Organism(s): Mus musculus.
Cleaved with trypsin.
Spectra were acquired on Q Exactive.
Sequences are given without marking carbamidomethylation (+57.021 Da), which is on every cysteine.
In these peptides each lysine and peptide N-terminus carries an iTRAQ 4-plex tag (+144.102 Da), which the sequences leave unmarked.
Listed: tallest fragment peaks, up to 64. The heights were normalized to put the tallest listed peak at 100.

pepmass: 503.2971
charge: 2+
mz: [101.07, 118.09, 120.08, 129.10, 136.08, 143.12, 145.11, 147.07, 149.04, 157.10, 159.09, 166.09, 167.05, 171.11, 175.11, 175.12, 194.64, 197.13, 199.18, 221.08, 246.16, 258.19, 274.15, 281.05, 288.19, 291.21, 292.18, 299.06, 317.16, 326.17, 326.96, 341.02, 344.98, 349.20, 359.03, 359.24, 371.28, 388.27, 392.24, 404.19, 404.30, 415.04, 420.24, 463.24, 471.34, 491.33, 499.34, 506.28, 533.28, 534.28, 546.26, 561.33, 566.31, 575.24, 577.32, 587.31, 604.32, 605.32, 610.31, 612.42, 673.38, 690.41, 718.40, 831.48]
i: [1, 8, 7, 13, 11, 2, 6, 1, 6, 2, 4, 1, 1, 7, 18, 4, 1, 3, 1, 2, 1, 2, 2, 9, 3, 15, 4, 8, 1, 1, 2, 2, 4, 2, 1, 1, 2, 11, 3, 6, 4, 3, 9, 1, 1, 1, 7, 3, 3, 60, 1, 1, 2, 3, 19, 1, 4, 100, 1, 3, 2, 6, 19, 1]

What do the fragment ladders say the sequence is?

The neutral mass calculated from the precursor m/z 503.2971 and charge 2+ is 1004.580 Da.

y series, reading in from the C-terminus, initial value water plus a proton (19.018):
y1 118.09: +99.07 = V
y2 175.11: +57.02 = G
y3 288.19: +113.08 = L/I
Remaining mass between the last y ion and MH+: 717.40 = an unassigned stretch

Series: b; read from: N-terminus; start: a proton (1.007):
b1 292.18: +291.17 = F with the terminal +144.10
b2 349.20: +57.02 = G
b3 420.24: +71.04 = A
b4 534.28: +114.04 = N
b5 605.32: +71.04 = A
b6 718.40: +113.08 = L/I
b7 831.48: +113.08 = L/I
Gap from the last b ion to MH+ - H2O: 156.10 = a gap consistent with R, or G + V

Peptide match FGANAILGV; calc. mass 1004.578 Da. The ladders do not distinguish L from I.

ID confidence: 0.99
Peak annotations: {"605.32": "b5", "534.28": "b4", "718.40": "b6", "577.32": "a5", "175.11": "y2", "420.24": "b3", "118.09": "y1", "120.08": "immonium F", "171.11": "internal-LG", "145.11": "intact tag", "690.41": "a6", "292.18": "b1", "506.28": "a4", "288.19": "y3", "392.24": "a3", "157.10": "y2-H2O", "349.20": "b2", "143.12": "internal-LG-CO", "831.48": "b7", "587.31": "b5-H2O"}